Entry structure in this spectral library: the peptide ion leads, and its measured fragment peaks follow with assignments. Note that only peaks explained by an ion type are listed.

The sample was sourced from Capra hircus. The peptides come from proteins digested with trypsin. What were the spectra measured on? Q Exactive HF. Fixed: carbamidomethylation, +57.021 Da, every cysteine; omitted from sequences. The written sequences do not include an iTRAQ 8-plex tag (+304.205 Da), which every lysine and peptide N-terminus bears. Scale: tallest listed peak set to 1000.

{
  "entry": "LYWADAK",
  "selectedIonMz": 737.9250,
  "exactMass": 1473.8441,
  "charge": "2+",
  "peak_mz": [136.0753, 159.0895, 305.2092, 373.1504, 390.2974, 418.2934, 451.3153, 522.3497, 553.3661, 581.3558, 637.3810, 708.4182, 767.4352, 838.4708, 894.4929, 953.4999, 1057.5502],
  "height": [148, 196, 274, 53, 192, 1000, 287, 380, 237, 392, 103, 163, 129, 83, 123, 227, 84],
  "ann": ["Imm-Y", "Imm-W", "intact tag", "internal-WAD", "a(1)", "b(1)", "y(1)", "y(2)", "a(2)", "b(2)", "y(3)", "y(4)", "b(3)", "b(4)", "y(5)", "b(5)", "y(6)"]
}
Est. probability: 99%